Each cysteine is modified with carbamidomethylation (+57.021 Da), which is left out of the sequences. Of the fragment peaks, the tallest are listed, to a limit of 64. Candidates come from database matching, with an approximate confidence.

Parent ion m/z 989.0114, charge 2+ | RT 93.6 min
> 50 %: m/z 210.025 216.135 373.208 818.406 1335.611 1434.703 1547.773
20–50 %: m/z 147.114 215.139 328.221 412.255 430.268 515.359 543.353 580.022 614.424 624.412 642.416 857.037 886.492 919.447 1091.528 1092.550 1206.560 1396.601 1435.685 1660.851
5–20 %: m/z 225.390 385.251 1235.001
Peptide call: SKTLLVEDTATPFSNPEK
Confidence: very strong, 99%
Modified residues: none
Theoretical neutral mass: 1976.0102 Da
Precursor error: -1.0 ppm
Bond coverage: 11 of 17
Source protein: TRUD domain-containing protein (LtaPh_1112700, A0A640KAZ6)
Protein positions: 112-129
Observed mass: 1976.008 Da
Residues whose order the peaks leave open: S1-K2, T9-A10, P12-N15, P16-E17
Assignments: y1 = 147.114; y3 = 373.208; y7 = 818.406; y8 = 919.447; y10 = 1091.528; y11 = 1206.560; y12 = 1335.611; y14 = 1547.773; y15 = 1660.851; b2 = 216.135; b4 = 430.268; b5 = 543.353; b6 = 642.416; b8 = 886.492; b4-H2O = 412.255; b6-H2O = 624.412; a5 = 515.359; a6 = 614.424; int. TL = 215.139; int. TLL = 328.221

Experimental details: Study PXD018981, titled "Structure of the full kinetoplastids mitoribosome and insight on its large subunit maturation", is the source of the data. Organisms in this study: Leishmania tarentolae and Trypanosoma cruzi cruzi. Proteolysis: trypsin. Acquired on Q Exactive with HCD.